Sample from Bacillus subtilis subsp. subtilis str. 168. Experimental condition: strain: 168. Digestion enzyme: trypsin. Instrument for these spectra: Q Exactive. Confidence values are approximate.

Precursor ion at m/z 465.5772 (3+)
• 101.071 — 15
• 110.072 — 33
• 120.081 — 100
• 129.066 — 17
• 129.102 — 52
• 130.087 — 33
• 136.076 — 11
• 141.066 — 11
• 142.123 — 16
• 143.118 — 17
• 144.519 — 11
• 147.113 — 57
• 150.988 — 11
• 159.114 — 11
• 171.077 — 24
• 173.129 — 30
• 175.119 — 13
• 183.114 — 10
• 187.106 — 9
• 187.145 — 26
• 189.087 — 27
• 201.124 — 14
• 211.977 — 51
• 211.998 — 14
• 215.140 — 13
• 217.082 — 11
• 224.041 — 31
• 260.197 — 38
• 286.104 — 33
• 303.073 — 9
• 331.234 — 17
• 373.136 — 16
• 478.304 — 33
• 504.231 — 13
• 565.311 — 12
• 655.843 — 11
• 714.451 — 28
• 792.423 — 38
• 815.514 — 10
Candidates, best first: {"ISTDSVNAEFALK": "high, 99%"}
Mods: none | Molecular formula: C61H99N15O22 | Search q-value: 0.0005 | Source protein: Phosphoenolpyruvate-protein phosphotransferase (ptsI, P08838) | Residues: 93-105 | Precursor neutral mass: 1393.710 Da | Residues whose order the peaks leave open: I1-S2, T3-S5, N7-E9
Fragment matches:
  120.081 immonium F
  147.113 y(1)
  129.102 y(1)-H2O
  792.423 y(7)
  260.197 y(2)
  130.087 y(1)-NH3
  478.304 y(4)
  173.129 a(2)
  189.087 int(ST)
  171.077 int(ST-H2O)
  331.234 y(3)
  201.124 b(2)
  504.231 b(5)
  217.082 int(TD)
  183.114 b(2)-H2O